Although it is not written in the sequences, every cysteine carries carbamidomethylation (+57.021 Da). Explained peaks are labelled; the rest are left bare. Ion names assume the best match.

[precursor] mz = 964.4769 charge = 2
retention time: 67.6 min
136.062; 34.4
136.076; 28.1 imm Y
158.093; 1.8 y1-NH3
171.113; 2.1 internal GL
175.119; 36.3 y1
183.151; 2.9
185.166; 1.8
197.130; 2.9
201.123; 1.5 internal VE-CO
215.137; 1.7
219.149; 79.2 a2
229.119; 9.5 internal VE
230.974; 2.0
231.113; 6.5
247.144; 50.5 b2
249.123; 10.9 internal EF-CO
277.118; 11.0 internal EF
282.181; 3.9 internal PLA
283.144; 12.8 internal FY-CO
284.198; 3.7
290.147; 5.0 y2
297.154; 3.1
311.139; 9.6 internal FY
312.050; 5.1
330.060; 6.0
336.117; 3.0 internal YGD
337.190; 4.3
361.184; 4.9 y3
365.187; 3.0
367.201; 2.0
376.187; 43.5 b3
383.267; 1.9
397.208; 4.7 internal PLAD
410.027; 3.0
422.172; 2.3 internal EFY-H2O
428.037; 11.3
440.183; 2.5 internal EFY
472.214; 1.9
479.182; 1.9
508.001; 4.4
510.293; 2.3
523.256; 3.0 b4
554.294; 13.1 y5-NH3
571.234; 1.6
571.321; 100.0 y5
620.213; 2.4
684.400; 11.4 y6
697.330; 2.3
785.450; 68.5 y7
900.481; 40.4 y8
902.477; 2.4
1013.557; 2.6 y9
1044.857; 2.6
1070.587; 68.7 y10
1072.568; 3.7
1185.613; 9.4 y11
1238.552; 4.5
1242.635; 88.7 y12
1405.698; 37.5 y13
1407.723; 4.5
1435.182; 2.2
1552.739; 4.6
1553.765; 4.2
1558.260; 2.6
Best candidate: FVEFYGDGLDTLPLADR
Assignment confidence: 99%
Molecular formula: C89H130N20O28 | Monoisotopic mass: 1926.9363 Da | Intensity explained: 84% | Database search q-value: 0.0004

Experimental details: Enzymatic digestion was performed using trypsin.